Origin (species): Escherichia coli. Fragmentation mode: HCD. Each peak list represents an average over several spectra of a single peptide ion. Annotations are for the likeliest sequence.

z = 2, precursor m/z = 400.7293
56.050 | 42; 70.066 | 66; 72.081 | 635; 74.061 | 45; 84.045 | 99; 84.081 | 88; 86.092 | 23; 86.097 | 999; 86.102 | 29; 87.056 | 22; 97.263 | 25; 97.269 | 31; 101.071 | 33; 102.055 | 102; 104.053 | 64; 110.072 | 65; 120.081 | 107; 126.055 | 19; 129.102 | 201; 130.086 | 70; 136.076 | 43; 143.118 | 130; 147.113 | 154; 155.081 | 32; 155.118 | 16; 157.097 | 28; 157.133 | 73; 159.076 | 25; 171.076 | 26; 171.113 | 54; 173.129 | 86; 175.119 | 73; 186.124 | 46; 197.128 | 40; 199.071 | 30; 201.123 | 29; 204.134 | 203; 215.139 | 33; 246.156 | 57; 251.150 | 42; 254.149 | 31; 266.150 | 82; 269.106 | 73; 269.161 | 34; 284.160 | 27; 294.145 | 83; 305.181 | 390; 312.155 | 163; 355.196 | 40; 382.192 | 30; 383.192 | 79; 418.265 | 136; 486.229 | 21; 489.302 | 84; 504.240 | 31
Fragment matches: 147.11 -> y1; 204.13 -> y2; 305.18 -> y3; 418.27 -> y4; 489.30 -> y5; 199.07 -> b2; 312.16 -> b3; 383.19 -> b4; 129.10 -> y1-H2O; 130.09 -> y1-NH3; 186.12 -> y2-H2O; 201.12 -> y4-NH3 2+; 294.15 -> b3-H2O; 84.05 -> a1; 171.08 -> a2; 284.16 -> a3; 355.20 -> a4; 159.08 -> TG internal; 197.13 -> IT-H2O internal; 215.14 -> IT internal; 74.06 -> imm T; 84.08 -> imm K-NH3; 86.10 -> imm L/I
Best hit: Q[-17.0265]SLAITGK
ID confidence: 99%
Mods: cyclisation to pyroglutamate on Q1
Chemical formula: C35H61N9O12
Calculated mass: 799.4440 Da
Matched intensity: 58%
Bond coverage: 6 of 7
Protein match: CsgBAC operon transcriptional regulatory protein (csgD, P52106)
Position in protein: 32-39
Species: Escherichia coli
Order not shown by the fragments: Q1-S2